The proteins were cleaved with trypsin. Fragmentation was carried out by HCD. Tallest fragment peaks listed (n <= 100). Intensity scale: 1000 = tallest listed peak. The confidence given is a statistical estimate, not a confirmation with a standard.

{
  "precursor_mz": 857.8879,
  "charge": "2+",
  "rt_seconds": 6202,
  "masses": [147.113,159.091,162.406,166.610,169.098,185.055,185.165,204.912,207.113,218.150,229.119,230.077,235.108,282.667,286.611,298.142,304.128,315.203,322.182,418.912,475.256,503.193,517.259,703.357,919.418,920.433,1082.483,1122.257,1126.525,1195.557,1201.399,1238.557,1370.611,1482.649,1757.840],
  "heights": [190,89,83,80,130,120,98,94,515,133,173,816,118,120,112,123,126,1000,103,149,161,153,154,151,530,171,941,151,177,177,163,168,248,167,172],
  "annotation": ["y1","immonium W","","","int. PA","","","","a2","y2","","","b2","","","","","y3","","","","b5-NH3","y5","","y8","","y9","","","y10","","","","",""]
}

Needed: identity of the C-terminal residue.
Lysine (K)

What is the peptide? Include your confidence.
AYGNNLYSEWSDPAK (0.99)